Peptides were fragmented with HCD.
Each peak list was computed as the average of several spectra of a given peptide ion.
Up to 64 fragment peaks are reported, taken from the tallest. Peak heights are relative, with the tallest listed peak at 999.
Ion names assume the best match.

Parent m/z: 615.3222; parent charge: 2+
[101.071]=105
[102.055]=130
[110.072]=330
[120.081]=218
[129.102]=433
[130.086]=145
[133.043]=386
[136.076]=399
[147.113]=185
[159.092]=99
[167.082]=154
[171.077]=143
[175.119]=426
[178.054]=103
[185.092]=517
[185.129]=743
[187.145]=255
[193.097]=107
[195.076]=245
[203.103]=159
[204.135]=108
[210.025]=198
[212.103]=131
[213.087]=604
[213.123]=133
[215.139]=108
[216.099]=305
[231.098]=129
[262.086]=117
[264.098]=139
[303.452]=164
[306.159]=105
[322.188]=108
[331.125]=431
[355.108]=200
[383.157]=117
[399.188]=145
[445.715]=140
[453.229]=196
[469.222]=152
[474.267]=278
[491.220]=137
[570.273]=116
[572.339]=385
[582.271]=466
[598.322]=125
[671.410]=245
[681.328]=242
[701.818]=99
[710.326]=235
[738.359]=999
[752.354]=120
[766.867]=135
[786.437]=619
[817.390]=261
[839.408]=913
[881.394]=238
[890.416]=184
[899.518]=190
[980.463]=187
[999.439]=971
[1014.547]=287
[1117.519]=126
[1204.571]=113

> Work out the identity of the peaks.
129.102	y1-H2O
130.086	y1-NH3
147.113	y1
216.099	b2
331.125	b3
572.339	y6
671.410	y7
786.437	y8
899.518	y9
1014.547	y10

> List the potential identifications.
{"TNDIDVGPLGTK": "99%"}